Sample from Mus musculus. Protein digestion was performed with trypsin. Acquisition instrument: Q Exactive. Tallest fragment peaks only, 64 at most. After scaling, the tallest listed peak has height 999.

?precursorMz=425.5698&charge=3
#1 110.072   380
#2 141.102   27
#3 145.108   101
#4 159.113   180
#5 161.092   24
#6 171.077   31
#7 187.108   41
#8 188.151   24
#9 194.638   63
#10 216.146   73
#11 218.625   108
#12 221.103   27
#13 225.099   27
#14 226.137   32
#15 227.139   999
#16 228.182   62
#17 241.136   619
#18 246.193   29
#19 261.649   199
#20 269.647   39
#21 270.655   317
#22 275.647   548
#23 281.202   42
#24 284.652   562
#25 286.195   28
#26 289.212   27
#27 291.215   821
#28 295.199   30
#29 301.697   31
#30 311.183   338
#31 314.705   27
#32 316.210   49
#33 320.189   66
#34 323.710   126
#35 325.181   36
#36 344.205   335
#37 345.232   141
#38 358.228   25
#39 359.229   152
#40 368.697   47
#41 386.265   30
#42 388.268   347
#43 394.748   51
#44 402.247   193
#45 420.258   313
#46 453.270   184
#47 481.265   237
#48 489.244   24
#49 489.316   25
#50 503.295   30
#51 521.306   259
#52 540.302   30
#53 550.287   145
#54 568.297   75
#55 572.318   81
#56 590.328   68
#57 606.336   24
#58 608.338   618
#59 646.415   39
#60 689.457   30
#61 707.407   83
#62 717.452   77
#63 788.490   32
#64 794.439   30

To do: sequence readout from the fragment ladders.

Taking the precursor at m/z 425.5698 with its charge of 3+, we get a neutral mass of 1273.688 Da.

y series, reading in from the C-terminus, initial value water plus a proton (19.018):
y1 291.215: +272.197 = K(+144.10)
y2 420.258: +129.043 = E
y3 521.306: +101.048 = T
y4 608.338: +87.032 = S
y5 707.407: +99.069 = V
y6 794.439: +87.032 = S
Mass difference, last y ion to MH+: 480.26 = an unresolved gap

b ladder as read from the N-terminus, with a proton (1.007) as the base:
b1 216.146: +215.139 = A with the terminal +144.10
b2 344.205: +128.059 = Q
b3 481.265: +137.060 = H
b4 568.297: +87.032 = S

matched_peptide = (itraq4)-AQHSVSTEK(itraq4); calculated_mass = 1273.687 Da.

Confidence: confident
Peak assignments: imm. H 110.072 | intact tag 145.108 | internal-SV-CO 159.113 | internal-SV 187.108 | a1 188.151 | b1 216.146 | internal-HS 225.099 | b3^2 241.136 | b4-H2O^2 275.647 | b4^2 284.652 | y1 291.215 | a2 316.210 | b5-H2O^2 325.181 | b2 344.205 | b6-H2O^2 368.697 | y2-H2O 402.247 | y2 420.258 | a3 453.270 | b3 481.265 | y3-H2O 503.295 | y3 521.306 | a4 540.302 | b4-H2O 550.287 | b4 568.297 | y4-H2O 590.328 | y4 608.338 | y5 707.407 | y6 794.439